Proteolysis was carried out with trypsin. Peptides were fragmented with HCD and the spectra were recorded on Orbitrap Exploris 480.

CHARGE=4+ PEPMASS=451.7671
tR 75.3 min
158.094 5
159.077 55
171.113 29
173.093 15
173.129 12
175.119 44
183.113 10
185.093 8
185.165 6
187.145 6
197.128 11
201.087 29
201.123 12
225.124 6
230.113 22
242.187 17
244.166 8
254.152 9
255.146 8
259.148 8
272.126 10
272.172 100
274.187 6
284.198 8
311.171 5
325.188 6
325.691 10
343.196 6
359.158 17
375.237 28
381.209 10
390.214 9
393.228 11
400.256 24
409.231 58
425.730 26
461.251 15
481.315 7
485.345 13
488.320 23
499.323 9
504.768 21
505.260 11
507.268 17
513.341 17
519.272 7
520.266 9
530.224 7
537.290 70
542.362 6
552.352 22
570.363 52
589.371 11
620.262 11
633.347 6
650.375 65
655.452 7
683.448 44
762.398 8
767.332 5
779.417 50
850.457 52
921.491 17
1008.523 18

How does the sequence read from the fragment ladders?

For precursor m/z 451.7671 and charge 4+: neutral mass 1803.039 Da.

y ladder, read from the C-terminal end, beginning with water plus a proton (19.018):
y1 175.119: +156.101 = R
y2 272.172: +97.053 = P
y3 409.231: +137.059 = H
y4 537.290: +128.059 = Q
y5 650.375: +113.085 = L/I
y6 779.417: +129.042 = E
y7 850.457: +71.040 = A
y8 921.491: +71.034 = A
y9 1008.523: +87.032 = S
MH+ minus the last y ion: 795.52 = a stretch of undetermined residues

b ions: N-terminus first, starting mass one proton (1.007):
b2 171.113: +170.106 = possibly A + V, or G + L/I (order not shown)
b3 284.198: +113.085 = L/I
b5 499.323: +215.125 = possibly K + S (order not shown)
b6 570.363: +71.040 = A
b7 683.448: +113.085 = L/I

Across the two ladders, b 683.448 to the complement of y 1008.523: 113.08 = L/I

From these steps alone: [170.106 Da]L[215.125 Da]ALLSAAELQHPR. Mass does not tell L from I, so L stands for either.

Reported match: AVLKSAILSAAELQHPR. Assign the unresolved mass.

AV weighs 170.106, for the gap of 170.106.
KS weighs 215.127, for the gap of 215.125.
The peptide's calculated mass is 1803.037 Da.

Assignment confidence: secure
Assignments:
y1-NH3 158.094
internal SA 159.077
b2 171.113
internal AE-CO 173.093
internal LS-CO 173.129
y1 175.119
internal LS-H2O 183.113
internal AE 201.087
internal LS 201.123
internal SAA 230.113
internal LK 242.187
y2-NH3 255.146
internal AAE 272.126
y2 272.172
b3 284.198
y5 2+ 325.691
internal LSAA 343.196
internal SAAE 359.158
y6-H2O 2+ 381.209
y6 2+ 390.214
internal LKSA 400.256
y3 409.231
y7 2+ 425.730
y8 2+ 461.251
b5-H2O 481.315
b5 499.323
y9 2+ 504.768
y4-NH3 520.266
y4 537.290
b6-H2O 552.352
b6 570.363
y5-NH3 633.347
y5 650.375
a7 655.452
b7 683.448
y6-NH3 762.398
y6 779.417
y7 850.457
y8 921.491
y9 1008.523